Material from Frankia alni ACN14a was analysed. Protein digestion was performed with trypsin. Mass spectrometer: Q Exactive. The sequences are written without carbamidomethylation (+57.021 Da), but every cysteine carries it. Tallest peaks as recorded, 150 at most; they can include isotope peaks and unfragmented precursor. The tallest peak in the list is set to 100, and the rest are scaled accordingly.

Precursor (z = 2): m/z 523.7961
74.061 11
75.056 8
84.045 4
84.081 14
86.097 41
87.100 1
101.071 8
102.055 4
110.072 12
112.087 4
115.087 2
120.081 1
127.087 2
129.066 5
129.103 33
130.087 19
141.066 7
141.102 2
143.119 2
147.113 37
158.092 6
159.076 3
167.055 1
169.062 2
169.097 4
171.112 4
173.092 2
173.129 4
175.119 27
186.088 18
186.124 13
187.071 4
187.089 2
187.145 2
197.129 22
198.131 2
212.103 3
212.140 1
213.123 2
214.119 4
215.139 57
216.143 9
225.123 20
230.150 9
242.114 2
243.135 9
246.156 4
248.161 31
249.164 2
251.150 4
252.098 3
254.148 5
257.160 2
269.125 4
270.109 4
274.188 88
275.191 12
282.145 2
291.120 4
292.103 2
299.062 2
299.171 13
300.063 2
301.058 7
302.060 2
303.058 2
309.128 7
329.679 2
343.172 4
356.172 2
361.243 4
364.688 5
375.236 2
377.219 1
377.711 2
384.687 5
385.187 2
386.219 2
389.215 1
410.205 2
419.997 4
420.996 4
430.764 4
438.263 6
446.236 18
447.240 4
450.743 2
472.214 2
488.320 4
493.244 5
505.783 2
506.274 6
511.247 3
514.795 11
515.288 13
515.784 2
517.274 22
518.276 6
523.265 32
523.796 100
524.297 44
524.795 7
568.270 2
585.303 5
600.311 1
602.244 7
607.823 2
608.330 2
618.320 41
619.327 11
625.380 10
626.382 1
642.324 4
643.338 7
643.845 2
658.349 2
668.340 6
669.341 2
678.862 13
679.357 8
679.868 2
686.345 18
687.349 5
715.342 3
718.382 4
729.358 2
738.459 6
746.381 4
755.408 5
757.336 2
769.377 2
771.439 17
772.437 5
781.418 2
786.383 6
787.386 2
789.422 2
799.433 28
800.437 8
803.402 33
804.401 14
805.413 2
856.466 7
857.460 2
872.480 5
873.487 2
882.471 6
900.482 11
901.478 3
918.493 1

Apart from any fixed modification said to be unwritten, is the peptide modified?
No, none to report.

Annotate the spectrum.
147.113 [y1] | 248.161 [y2] | 361.243 [y3] | 430.764 [y7(2+)] | 187.071 [b2] | 343.172 [b3] | 472.214 [b4] | 585.303 [b5] | 686.345 [b6] | 799.433 [b7] | 900.482 [b8] | 450.743 [b8(2+)] | 129.103 [y1-H2O] | 130.087 [y1-NH3] | 230.150 [y2-H2O] | 169.062 [b2-H2O] | 568.270 [b5-NH3] | 668.340 [b6-H2O] | 781.418 [b7-H2O] | 882.471 [b8-H2O] | 159.076 [a2] | 658.349 [a6] | 771.439 [a7] | 872.480 [a8] | 514.795 [precursor-H2O(2+)] | 515.288 [precursor-NH3(2+)] | 523.796 [precursor(2+)] | 74.061 [immonium T] | 84.045 [immonium E-H2O] | 84.081 [immonium K-NH3] | 86.097 [immonium L/I] | 102.055 [immonium E] | 112.087 [immonium R-NH3] | 87.100 [immonium L/I M+1] | 249.164 [y2 M+1] | 524.297 [precursor(2+) M+1] | 524.795 [precursor(2+) M+2] | 669.341 [b6-H2O M+1] | 687.349 [b6 M+1] | 772.437 [a7 M+1] | 800.437 [b7 M+1] | 873.487 [a8 M+1] | 901.478 [b8 M+1]

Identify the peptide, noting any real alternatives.
GERELTLTK
Probability: 0.99
Close rivals: none
Probable co-eluting peptide: ELGQTAGDVR [z=2] - 175.119 [y1] | 243.135 [b2] | 274.188 [y2] | 389.215 [y3] | 446.236 [y4] | 517.274 [y5] | 618.320 [y6] | 746.381 [y7] | 803.402 [y8]